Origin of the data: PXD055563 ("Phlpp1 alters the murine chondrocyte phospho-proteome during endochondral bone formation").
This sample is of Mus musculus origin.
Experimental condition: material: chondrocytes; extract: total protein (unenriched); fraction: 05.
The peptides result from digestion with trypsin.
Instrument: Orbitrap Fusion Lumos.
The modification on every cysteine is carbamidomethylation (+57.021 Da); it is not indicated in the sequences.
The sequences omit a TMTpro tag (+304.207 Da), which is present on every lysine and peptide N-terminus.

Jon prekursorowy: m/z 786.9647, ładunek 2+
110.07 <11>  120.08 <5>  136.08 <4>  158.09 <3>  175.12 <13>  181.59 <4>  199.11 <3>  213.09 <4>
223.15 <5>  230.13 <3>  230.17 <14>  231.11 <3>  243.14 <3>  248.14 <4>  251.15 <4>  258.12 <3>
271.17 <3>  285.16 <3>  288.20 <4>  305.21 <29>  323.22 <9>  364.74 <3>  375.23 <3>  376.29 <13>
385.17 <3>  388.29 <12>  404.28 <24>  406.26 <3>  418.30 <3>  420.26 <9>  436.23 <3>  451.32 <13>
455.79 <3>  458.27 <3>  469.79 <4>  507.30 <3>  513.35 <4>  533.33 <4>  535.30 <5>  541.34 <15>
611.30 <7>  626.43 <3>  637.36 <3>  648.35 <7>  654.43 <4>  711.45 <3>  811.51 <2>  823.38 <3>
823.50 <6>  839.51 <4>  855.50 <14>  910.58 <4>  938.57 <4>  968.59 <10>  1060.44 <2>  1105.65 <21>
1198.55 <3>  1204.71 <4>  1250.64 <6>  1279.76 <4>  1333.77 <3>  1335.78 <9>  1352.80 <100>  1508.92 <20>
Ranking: {"VHIGQVIM(+15.99)SIR": "confident"}
PTMs: oxidation on M8
Chemical formula: C63[13C]7H122N18[15N]2O18S
Calculated monoisotopic mass: 1571.9142 Da
Precursor mass error: +0.4 ppm
Share of listed intensity explained: 42%
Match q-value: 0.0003
Observed mass: 1571.915 Da
Peak labels:
110.07  immonium H
158.09  y1-NH3
175.12  y1
271.17  y2-NH3
285.16  internal-GQV
288.20  y2
305.21  tag ion
375.23  y3
376.29  a1
404.28  b1
420.26  b5++
436.23  internal-HIGQ
458.27  y4-CH4SO
469.79  b6++
513.35  a2
541.34  b2
626.43  a3
654.43  b3
711.45  b4
811.51  a5
839.51  b5
855.50  y8-CH4SO
910.58  a6
938.57  b6
968.59  y9-CH4SO
1105.65  y10-CH4SO